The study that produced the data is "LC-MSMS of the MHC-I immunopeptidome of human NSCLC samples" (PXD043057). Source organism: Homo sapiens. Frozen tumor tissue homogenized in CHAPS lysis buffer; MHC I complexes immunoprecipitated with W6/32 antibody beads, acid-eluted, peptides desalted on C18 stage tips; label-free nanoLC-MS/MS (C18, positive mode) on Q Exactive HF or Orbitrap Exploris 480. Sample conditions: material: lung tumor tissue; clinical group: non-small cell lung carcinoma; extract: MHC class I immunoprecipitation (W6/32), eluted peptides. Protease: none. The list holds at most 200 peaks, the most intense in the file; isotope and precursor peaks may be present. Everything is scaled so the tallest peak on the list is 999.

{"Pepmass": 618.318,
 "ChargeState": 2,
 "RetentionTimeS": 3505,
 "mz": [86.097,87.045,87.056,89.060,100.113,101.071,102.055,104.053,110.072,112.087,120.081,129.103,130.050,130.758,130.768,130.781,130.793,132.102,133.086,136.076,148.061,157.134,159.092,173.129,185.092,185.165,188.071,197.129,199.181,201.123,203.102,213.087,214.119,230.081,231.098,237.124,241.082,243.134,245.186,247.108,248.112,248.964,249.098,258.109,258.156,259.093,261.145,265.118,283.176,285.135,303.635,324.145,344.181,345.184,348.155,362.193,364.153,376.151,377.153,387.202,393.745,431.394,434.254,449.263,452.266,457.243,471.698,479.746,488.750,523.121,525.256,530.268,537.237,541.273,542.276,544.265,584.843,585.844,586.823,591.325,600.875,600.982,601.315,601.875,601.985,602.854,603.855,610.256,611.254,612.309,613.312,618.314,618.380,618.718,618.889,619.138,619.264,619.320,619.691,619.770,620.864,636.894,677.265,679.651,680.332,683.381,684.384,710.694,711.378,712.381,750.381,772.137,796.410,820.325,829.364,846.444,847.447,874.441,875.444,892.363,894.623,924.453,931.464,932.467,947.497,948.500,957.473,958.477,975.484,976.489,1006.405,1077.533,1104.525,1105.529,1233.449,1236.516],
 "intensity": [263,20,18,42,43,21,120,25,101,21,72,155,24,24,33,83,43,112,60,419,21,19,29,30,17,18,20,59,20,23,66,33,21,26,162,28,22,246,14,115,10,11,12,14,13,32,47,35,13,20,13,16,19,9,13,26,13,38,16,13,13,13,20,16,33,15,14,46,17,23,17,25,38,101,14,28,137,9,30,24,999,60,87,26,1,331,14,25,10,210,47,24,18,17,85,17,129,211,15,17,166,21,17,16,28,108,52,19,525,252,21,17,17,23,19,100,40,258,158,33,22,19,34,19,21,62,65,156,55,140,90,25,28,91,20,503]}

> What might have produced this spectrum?
TRAPDAVYTEL - firm, 99%

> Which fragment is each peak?
86.10 (Imm-L/I), 102.06 (Imm-E), 112.09 (Imm-R-NH3), 132.10 (y1), 136.08 (Imm-Y), 243.13 (y2-H2O), 258.16 (b2), 261.15 (y2), 344.18 (y3-H2O), 345.18 (y3-H2O isotope), 362.19 (y3), 525.26 (y4), 541.27 (b5), 542.28 (b5 isotope), 612.31 (b6), 613.31 (b6 isotope), 618.31 (prec++), 683.38 (a7), 684.38 (a7 isotope), 711.38 (b7), 712.38 (b7 isotope), 846.44 (a8), 847.45 (a8 isotope), 874.44 (b8), 875.44 (b8 isotope), 947.50 (a9), 957.47 (b9-H2O), 975.48 (b9), 1104.53 (b10)

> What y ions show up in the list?
y1, y2, y3 and y4.

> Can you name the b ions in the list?
b2, b5, b6, b7, b8, b9 and b10.

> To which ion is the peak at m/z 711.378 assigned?
That peak, m/z 711.378, is b7: the first 7 residues (TRAPDAV), charge 1+.

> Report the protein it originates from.
FXYD domain-containing ion transport regulator 5 (FXYD5, Q96DB9), residues 44 to 54.